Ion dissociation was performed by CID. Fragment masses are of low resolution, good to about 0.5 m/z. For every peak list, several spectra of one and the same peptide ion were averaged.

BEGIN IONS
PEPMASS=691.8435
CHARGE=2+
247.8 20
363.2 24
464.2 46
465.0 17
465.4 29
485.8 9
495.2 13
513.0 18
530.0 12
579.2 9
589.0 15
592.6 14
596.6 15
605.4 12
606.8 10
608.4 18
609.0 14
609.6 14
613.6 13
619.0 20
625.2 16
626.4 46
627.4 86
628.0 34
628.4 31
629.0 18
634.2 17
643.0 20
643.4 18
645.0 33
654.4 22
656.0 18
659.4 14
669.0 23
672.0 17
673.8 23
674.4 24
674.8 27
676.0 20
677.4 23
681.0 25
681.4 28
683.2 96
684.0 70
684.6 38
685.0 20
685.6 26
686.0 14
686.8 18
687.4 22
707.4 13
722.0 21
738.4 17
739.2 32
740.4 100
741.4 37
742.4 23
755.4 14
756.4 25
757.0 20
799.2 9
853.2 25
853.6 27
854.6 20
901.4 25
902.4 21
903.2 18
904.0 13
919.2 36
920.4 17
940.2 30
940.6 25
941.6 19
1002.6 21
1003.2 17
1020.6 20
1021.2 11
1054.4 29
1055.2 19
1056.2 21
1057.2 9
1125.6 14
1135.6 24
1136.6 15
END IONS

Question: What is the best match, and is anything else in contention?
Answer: GAEANSILYTDTK
Estimated probability: 99%

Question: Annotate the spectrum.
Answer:
y(3)+: 363.2
y(4)+: 464.2
y(5)+: 627.4
y(6)+: 740.4
y(7)+: 853.6
y(8)+: 940.6
y(9)+: 1054.4
y(10)+: 1125.6
y(11)++: 628.0
b(7)+: 643.4
b(8)+: 756.4
b(9)+: 919.2
b(10)+: 1020.6
b(11)+: 1135.6
b(7)-H2O+: 625.2
b(8)-H2O+: 738.4
b(9)-H2O+: 901.4
parent-H2O++: 683.2
y(6)+ iso1: 741.4
y(8)+ iso1: 941.6
b(11)+ iso1: 1136.6

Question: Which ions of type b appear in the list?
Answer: b7, b8, b9, b10 and b11.

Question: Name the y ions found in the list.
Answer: y3, y4, y5, y6, y7, y8, y9, y10 and y11.